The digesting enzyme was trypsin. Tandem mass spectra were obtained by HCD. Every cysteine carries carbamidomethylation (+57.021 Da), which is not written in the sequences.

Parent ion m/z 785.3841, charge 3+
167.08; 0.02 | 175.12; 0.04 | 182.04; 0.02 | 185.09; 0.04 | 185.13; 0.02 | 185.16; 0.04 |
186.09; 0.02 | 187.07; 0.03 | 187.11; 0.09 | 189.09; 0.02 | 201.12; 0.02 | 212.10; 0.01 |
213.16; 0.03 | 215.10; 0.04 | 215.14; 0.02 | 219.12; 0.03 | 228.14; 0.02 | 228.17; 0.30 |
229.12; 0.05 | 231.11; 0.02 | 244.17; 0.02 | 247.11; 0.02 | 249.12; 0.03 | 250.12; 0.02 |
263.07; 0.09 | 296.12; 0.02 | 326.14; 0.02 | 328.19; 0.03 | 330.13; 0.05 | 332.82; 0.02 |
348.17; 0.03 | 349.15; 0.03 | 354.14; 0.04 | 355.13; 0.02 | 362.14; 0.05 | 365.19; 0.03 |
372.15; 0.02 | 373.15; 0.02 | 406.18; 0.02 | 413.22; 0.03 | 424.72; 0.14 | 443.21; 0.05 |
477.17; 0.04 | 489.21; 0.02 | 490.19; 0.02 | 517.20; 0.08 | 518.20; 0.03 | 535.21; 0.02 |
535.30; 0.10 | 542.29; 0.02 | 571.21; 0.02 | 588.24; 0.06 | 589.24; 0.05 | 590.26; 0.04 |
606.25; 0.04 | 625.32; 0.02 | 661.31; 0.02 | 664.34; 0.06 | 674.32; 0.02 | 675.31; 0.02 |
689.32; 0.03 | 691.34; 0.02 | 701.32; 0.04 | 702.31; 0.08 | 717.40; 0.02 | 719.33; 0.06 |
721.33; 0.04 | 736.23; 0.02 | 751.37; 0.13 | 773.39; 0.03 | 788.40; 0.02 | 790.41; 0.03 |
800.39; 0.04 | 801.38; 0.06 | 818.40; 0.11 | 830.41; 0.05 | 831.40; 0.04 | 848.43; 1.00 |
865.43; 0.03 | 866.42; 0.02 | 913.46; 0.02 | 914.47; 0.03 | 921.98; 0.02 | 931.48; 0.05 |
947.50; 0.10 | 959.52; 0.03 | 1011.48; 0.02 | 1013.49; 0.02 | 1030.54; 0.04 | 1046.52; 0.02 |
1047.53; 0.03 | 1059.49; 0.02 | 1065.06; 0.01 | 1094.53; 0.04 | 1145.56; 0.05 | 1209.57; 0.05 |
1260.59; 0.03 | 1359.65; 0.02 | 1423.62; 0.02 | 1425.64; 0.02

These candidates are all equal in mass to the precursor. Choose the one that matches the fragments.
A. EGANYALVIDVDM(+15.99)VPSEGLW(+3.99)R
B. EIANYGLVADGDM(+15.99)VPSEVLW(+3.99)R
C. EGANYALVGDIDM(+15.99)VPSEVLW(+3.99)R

Candidate A, EGANYALVIDVDM(+15.99)VPSEGLW(+3.99)R.

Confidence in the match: 0.90
Peak identities: 167.08 int. PS-H2O, 175.12 y1+, 185.09 int. PS, 185.13 int. AL, 185.16 int. LV-CO, 186.09 int. AN, 187.07 b2+, 187.11 int. DV-CO, 201.12 int. ID-CO, 213.16 int. LV, 215.10 int. DV, 219.12 int. M(+15.99)V-CO, 229.12 int. ID, 247.11 int. M(+15.99)V, 263.07 int. DM(+15.99), 328.19 int. VID, 330.13 int. DVD, 348.17 y2-NH3+, 349.15 int. ANY, 354.14 b4-H2O+, 355.13 b4-NH3+, 362.14 int. VDM(+15.99), 365.19 y2+, 372.15 b4+, 424.72 y7++, 443.21 int. IDVD, 477.17 int. DVDM(+15.99), 517.20 b5-H2O+, 518.20 b5-NH3+, 535.21 b5+, 535.30 y4+, 588.24 b6-H2O+, 589.24 b6-NH3+, 606.25 b6+, 664.34 y5+, 674.32 int. PSEGLW(+3.99), 691.34 a7+, 701.32 b7-H2O+, 702.31 b7-NH3+, 719.33 b7+, 751.37 y6+, 790.41 a8+, 800.39 b8-H2O+, 801.38 b8-NH3+, 818.40 b8+, 830.41 y7-H2O+, 831.40 y7-NH3+, 848.43 y7+, 866.42 y15-NH3++, 914.47 b9-NH3+, 931.48 b9+, 947.50 y8+, 1046.52 b10+, 1047.53 b10+ M+1, 1094.53 y9+, 1145.56 b11+, 1209.57 y10+, 1260.59 b12+, 1359.65 y12-CH4SO+, 1423.62 y12+